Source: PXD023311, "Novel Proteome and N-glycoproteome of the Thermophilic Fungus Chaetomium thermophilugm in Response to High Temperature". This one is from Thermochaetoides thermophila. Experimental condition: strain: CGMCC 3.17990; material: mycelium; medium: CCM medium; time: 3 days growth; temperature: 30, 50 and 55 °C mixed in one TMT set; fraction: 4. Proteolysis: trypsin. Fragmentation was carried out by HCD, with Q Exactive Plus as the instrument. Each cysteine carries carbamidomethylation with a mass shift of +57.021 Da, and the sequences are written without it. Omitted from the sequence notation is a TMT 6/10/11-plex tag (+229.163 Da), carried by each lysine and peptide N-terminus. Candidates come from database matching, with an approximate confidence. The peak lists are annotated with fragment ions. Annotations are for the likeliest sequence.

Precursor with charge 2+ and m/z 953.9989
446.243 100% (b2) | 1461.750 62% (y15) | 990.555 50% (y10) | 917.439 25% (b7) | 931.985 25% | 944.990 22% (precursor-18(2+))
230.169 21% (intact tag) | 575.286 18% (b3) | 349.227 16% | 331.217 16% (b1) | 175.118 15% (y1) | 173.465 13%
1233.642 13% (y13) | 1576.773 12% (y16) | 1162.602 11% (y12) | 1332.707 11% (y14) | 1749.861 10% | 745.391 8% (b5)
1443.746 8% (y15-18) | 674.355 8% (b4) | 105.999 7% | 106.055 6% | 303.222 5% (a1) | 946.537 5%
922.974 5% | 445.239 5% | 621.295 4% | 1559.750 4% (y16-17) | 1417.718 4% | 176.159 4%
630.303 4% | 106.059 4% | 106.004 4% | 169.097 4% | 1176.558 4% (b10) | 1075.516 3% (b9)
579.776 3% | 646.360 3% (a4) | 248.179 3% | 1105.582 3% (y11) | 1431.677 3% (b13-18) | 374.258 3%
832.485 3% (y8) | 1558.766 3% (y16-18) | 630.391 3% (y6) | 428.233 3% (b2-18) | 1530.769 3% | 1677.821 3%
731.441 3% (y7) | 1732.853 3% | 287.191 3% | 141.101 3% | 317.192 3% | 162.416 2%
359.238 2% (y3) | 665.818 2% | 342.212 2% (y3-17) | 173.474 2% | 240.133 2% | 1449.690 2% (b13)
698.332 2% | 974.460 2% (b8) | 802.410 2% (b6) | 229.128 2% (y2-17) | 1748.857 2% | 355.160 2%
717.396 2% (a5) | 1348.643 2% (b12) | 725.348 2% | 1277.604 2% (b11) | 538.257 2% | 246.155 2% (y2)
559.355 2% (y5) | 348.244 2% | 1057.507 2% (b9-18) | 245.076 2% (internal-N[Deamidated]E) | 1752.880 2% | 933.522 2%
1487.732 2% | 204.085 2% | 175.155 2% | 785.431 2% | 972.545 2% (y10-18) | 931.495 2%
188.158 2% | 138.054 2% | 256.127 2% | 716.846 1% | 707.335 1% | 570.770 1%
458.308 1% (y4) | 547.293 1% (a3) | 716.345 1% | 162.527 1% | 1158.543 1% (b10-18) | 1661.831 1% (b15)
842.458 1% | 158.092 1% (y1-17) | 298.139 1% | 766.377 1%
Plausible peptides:
1. TN[Deamidated]EVAGDGTTTATVLAR, very high
Elemental formula: C76[13C]4H136N21[15N]O31
Precursor error: -0.7 ppm
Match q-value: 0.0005
Protein: Mitochondrial heat shock protein 60-like protein (CTHT_0006080, G0RYB3)
Measured neutral mass: 1905.983 Da
Order taken from the database: none